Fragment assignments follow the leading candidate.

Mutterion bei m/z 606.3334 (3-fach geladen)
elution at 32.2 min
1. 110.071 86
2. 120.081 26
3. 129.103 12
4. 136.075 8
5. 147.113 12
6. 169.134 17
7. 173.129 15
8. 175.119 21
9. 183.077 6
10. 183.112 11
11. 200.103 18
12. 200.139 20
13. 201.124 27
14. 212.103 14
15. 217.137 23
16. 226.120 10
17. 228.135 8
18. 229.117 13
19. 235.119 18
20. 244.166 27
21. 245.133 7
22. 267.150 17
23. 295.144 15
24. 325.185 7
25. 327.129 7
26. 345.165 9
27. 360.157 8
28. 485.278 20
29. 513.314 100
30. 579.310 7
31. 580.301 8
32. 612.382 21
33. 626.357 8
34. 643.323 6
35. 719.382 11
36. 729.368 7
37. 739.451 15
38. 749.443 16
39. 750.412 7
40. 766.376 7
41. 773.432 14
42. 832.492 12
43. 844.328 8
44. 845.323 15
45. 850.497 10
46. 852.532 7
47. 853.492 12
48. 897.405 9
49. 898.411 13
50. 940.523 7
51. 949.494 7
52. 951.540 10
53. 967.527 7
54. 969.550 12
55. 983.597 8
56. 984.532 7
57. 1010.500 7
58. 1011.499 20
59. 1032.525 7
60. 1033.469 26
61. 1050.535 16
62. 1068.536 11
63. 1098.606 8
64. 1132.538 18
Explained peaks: 175.119: y1 +R, 513.314: y5, 612.382: y6 +V, 749.443: y7 +H, 850.497: y8 +T, 951.540: y9 +T, 1098.606: y10 +F, 235.119: b2 +HP, 719.382: b7, 1068.536: b10 +FTT, 345.165: b3-H2O, 949.494: b9-H2O, 1050.535: b10-H2O, 110.071: immonium H, 120.081: immonium F
Best hit: HPQGTVVFTTHVPALGR
Assignment confidence: confident
Modifications: none | Theoretical neutral mass: 1815.9744 Da | Bond coverage: 8 of 16 | Source protein: Laminin subunit alpha-5 (LAMA5, A0A3Q1MA79) | Residues: 1277-1293 | Organism: Bos taurus | Precursor neutral mass: 1815.978 Da | Order not fixed by the main ion series: H1-P2, Q3-V7, P13-G16

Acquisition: Species sampled: Bos taurus. The study follows how the rumen epithelium of dairy calves changes in protein make-up from birth to after weaning. Male Holstein calves were sampled at day 0, 30, 60 and 90 of age, five per age. Their rumen epithelium was profiled by label-free shotgun proteomics. Protein digestion was performed with trypsin. Mass spectrometer Q Exactive HF, fragmentation HCD.